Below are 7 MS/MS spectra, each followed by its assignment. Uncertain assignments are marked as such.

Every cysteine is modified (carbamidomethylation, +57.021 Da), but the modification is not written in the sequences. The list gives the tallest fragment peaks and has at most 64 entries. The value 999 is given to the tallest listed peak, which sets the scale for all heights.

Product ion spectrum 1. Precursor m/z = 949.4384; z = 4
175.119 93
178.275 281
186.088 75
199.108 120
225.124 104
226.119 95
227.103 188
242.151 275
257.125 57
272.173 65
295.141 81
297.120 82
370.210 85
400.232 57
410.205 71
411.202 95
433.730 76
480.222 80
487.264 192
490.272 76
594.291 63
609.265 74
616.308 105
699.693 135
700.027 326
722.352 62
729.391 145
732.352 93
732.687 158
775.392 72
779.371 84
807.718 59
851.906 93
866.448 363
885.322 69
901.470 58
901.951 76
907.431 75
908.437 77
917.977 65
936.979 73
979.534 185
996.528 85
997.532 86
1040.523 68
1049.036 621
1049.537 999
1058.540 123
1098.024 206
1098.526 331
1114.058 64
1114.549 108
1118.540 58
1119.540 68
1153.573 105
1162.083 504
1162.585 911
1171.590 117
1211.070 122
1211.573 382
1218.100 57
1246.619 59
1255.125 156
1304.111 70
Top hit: no peptide assigned

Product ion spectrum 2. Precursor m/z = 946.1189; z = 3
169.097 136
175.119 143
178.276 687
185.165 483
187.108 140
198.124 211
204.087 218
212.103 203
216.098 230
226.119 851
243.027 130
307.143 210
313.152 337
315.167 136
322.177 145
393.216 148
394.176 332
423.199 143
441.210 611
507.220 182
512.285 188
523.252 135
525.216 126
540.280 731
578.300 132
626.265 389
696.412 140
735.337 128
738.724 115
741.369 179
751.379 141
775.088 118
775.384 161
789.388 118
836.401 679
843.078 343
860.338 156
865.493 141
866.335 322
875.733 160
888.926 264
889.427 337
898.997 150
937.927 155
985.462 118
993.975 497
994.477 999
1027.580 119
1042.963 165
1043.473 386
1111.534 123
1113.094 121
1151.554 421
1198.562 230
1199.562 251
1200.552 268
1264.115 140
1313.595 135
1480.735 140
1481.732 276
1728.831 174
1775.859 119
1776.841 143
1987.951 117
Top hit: IVPQSQVPNPES(ph)PGKSFQPITMSCK (98%)
Ions assigned:
m/z 185.165: a2
m/z 307.143: y2
m/z 313.152: internal-PQS
m/z 315.167: internal-SQV
m/z 394.176: y3
m/z 441.210: internal-PQSQ
m/z 525.216: y4
m/z 540.280: internal-PQSQV
m/z 626.265: y5
m/z 775.384: y14-H3PO4²⁺
m/z 836.401: y7
m/z 993.975: y18-H3PO4²⁺
m/z 994.477: y18-H3PO4²⁺+i
m/z 1042.963: y18²⁺
m/z 1043.473: y18²⁺+i
m/z 1111.534: y9
m/z 1198.562: y10
m/z 1199.562: y10+i
m/z 1200.552: y10+2i
m/z 1480.735: y13
m/z 1775.859: y16-H3PO4
m/z 1776.841: y16-H3PO4+i

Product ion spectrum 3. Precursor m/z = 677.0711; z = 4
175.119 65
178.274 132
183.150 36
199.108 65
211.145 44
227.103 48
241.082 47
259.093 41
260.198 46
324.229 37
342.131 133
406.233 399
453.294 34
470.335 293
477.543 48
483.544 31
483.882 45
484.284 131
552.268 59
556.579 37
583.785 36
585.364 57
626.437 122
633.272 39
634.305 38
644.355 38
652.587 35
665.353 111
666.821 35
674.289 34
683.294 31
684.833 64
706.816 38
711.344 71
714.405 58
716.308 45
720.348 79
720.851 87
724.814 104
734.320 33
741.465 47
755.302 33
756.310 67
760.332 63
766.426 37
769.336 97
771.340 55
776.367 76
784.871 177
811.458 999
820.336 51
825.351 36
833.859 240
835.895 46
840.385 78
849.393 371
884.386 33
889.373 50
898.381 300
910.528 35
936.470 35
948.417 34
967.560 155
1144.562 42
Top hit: RKVSGDSS(ph)HTETTAEEVPEDPLLK (30%); else RKVS(ph)GDSSHTETTAEEVPEDPLLK (25%); else RKVSGDS(ph)SHTETTAEEVPEDPLLK (25%); else RKVSGDSSHT(ph)ETTAEEVPEDPLLK (15%)
Same sequence; the site is what is uncertain.
Ions assigned, taking the likeliest candidate:
m/z 183.150: internal-PL-CO
m/z 199.108: internal-PE-CO
m/z 211.145: internal-PL
m/z 227.103: internal-PE
m/z 241.082: internal-EE-H2O
m/z 259.093: internal-EE
m/z 260.198: y2
m/z 324.229: internal-PLL
m/z 342.131: internal-PED
m/z 406.233: y7²⁺
m/z 453.294: b4-H2O
m/z 470.335: y4
m/z 552.268: internal-PEDPL
m/z 583.785: b11-H3PO4²⁺
m/z 585.364: y5
m/z 634.305: b12-H3PO4²⁺
m/z 665.353: internal-PEDPLL
m/z 674.289: b12-H2O²⁺
m/z 683.294: b12²⁺
m/z 684.833: b13-H3PO4²⁺
m/z 714.405: y6
m/z 720.348: b14-H3PO4²⁺
m/z 720.851: b14-H3PO4²⁺+i
m/z 724.814: b13-H2O²⁺
m/z 760.332: b14-H2O²⁺
m/z 769.336: b14²⁺
m/z 784.871: b15-H3PO4²⁺
m/z 811.458: y7
m/z 825.351: b15-NH3²⁺
m/z 833.859: b15²⁺
m/z 849.393: b16-H3PO4²⁺
m/z 889.373: b16-H2O²⁺
m/z 898.381: b16²⁺
m/z 910.528: y8
m/z 936.470: b9-H3PO4

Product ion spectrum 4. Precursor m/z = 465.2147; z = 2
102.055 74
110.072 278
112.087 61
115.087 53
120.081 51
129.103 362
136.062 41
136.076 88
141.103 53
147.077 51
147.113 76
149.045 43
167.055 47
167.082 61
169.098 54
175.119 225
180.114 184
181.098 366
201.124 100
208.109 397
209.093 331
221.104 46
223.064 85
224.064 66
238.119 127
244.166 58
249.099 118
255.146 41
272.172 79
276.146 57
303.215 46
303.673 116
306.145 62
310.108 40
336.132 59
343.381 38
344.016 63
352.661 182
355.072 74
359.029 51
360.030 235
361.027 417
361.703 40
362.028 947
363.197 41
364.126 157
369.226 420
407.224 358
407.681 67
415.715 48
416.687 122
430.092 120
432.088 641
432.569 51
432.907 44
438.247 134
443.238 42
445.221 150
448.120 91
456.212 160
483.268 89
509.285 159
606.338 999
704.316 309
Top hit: QPPAS(ph)PPR (99%)
Ions assigned:
m/z 112.087: imm R-NH3
m/z 175.119: y1
m/z 208.109: b2-H2O
m/z 209.093: b2-NH3
m/z 255.146: y2-NH3
m/z 272.172: y2
m/z 303.673: y6-H3PO4²⁺
m/z 306.145: b3-NH3
m/z 352.661: y6²⁺
m/z 369.226: y3
m/z 438.247: y4-H3PO4
m/z 456.212: p-H2O²⁺
m/z 509.285: y5-H3PO4
m/z 606.338: y6-H3PO4
m/z 704.316: y6

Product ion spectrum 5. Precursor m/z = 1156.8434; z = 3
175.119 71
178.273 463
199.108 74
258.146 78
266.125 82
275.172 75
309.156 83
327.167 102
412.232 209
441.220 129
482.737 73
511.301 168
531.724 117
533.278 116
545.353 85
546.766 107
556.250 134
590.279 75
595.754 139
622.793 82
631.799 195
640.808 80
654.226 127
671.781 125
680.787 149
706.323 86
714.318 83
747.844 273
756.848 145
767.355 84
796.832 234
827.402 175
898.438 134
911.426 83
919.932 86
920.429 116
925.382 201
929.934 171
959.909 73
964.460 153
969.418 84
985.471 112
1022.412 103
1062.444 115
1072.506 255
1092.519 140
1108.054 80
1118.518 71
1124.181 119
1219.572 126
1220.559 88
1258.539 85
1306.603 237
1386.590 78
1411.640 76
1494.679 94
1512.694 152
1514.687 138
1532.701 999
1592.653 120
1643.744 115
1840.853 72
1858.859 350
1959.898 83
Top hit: RT(ph)NSDSALHQSTMTPTQPESFSSGSQDVHQK (70%); else RTNS(ph)DSALHQSTMTPTQPESFSSGSQDVHQK (25%)
Same sequence; the site is what is uncertain.
Ions assigned, taking the likeliest candidate:
m/z 199.108: internal-TP
m/z 258.146: y2-NH3
m/z 266.125: internal-HQ
m/z 275.172: y2
m/z 309.156: internal-PTQ-H2O
m/z 327.167: internal-PTQ
m/z 412.232: y3
m/z 441.220: b4-H3PO4
m/z 482.737: b9-H3PO4²⁺
m/z 511.301: y4
m/z 531.724: b9²⁺
m/z 546.766: b10-H3PO4²⁺
m/z 556.250: b5-H3PO4
m/z 590.279: b11-H3PO4²⁺
m/z 595.754: b10²⁺
m/z 640.808: b12-H3PO4²⁺
m/z 654.226: b5
m/z 680.787: b12-H2O²⁺
m/z 706.323: b13-H3PO4²⁺
m/z 714.318: b7-H3PO4
m/z 756.848: b14-H3PO4²⁺
m/z 796.832: b14-H2O²⁺
m/z 827.402: b8-H3PO4
m/z 898.438: y8
m/z 919.932: b17-H3PO4²⁺
m/z 920.429: b17-H3PO4²⁺+i
m/z 925.382: b8
m/z 929.934: y17²⁺
m/z 959.909: b17-H2O²⁺
m/z 964.460: b9-H3PO4
m/z 985.471: y9
m/z 1062.444: b9
m/z 1072.506: y10
m/z 1092.519: b10-H3PO4
m/z 1124.181: p-H3PO4³⁺
m/z 1219.572: y11
m/z 1220.559: y11+i
m/z 1306.603: y12
m/z 1411.640: b13-H3PO4
m/z 1512.694: b14-H3PO4
m/z 1514.687: y14-H2O
m/z 1532.701: y14
m/z 1592.653: b14-H2O
m/z 1643.744: y15-NH3
m/z 1840.853: y17-H2O
m/z 1858.859: y17
m/z 1959.898: y18

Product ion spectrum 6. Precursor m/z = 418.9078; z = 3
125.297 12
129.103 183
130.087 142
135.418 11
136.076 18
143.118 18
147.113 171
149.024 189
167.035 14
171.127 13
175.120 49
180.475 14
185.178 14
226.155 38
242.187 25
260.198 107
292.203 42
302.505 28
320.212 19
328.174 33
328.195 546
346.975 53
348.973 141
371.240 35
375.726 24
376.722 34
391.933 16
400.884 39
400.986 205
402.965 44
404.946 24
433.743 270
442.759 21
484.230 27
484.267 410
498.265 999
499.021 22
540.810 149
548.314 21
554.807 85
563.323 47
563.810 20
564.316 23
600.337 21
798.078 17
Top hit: unassigned

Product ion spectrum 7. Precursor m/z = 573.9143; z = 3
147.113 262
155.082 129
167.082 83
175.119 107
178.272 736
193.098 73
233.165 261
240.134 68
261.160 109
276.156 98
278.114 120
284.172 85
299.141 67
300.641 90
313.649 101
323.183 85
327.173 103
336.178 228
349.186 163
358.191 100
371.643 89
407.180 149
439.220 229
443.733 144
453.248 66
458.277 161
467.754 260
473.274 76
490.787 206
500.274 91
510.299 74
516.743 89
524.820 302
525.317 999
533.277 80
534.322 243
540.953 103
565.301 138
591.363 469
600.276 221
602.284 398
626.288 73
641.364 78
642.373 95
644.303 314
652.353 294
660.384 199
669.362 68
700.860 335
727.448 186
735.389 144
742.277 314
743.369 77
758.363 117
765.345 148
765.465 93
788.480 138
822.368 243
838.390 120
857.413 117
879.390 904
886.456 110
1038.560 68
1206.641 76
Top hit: TTRTS(ph)DVGGYYYEK (30%); else T(ph)TRTSDVGGYYYEK (30%); else TTRT(ph)SDVGGYYYEK (20%); else TT(ph)RTSDVGGYYYEK (20%)
Same sequence; the site is what is uncertain.
Ions assigned, taking the likeliest candidate:
m/z 147.113: y1
m/z 276.156: y2
m/z 278.114: internal-GGY
m/z 371.643: b6²⁺
m/z 439.220: y3
m/z 602.284: y4
m/z 644.303: b6-H3PO4
m/z 742.277: b6
m/z 743.369: b7-H3PO4
m/z 765.345: y5
m/z 822.368: y6
m/z 857.413: b9-H3PO4
m/z 879.390: y7

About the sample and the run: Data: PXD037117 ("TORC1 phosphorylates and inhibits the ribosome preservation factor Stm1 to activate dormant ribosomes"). Species listed for the study: Saccharomyces cerevisiae and Homo sapiens. Instrument used: Orbitrap Fusion Lumos.